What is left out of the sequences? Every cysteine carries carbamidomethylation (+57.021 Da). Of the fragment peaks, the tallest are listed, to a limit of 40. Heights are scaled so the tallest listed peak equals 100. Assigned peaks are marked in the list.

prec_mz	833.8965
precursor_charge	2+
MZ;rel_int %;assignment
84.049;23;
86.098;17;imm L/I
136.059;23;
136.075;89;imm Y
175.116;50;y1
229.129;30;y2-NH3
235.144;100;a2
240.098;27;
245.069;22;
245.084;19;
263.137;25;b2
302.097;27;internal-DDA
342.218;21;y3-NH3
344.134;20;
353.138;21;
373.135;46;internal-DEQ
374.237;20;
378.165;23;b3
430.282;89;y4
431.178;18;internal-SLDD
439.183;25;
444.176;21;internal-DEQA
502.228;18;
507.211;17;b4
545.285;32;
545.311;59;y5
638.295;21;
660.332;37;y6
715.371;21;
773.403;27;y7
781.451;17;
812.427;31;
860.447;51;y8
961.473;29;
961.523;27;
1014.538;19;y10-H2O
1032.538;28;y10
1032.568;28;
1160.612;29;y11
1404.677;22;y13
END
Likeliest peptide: YVDEQATSLDDALAR
Confidence: almost certain, 99%
PTMs: none
Calculated monoisotopic mass: 1665.7846 Da
Error: -3.7 ppm
Intensity explained: 67%
Cleavages seen: 10 of 14
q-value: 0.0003
Organism: Klebsiella pneumoniae
Order not shown by the fragments: Y1-V2, A6-T7, A12-A14

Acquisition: Species sampled: Klebsiella pneumoniae. Sample conditions: extract: phosphopeptide enrichment. The digestion used trypsin. Tandem mass spectra were obtained on TripleTOF 5600.